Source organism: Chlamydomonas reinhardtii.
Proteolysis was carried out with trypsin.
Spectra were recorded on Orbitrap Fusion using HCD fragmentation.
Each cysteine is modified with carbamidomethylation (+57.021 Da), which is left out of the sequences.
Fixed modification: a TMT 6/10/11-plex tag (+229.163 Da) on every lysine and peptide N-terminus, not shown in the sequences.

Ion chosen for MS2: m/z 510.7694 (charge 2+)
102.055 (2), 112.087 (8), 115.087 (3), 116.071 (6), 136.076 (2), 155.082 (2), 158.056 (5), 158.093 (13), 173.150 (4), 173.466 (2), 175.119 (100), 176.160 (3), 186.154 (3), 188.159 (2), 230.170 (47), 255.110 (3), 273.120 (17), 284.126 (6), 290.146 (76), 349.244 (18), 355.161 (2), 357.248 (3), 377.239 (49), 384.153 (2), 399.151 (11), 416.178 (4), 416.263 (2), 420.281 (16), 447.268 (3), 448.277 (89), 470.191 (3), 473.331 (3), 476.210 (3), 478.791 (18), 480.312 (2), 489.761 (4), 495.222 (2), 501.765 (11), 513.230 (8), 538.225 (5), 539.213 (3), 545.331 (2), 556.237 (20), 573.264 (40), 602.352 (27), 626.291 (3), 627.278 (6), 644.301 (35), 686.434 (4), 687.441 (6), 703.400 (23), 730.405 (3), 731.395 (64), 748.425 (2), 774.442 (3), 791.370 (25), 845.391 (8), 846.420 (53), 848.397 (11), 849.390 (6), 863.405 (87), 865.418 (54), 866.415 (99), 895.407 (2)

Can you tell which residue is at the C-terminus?
Arginine, written R.

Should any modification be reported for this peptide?
No modifications to list.

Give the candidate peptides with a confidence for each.
FAPGEDR
Chance of being right: 99%

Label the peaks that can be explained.
m/z 175.119: y1+
m/z 290.146: y2+
m/z 476.210: y4+
m/z 573.264: y5+
m/z 644.301: y6+
m/z 377.239: b1+
m/z 448.277: b2+
m/z 545.331: b3+
m/z 602.352: b4+
m/z 731.395: b5+
m/z 846.420: b6+
m/z 158.093: y1-NH3+
m/z 273.120: y2-NH3+
m/z 556.237: y5-NH3+
m/z 626.291: y6-H2O+
m/z 627.278: y6-NH3+
m/z 349.244: a1+
m/z 420.281: a2+
m/z 703.400: a5+
m/z 501.765: parent-H2O++
m/z 155.082: internal PG
m/z 284.126: internal PGE
m/z 355.161: internal APGE
m/z 399.151: internal PGED
m/z 102.055: imm. E
m/z 112.087: imm. R-NH3
m/z 230.170: cleaved tag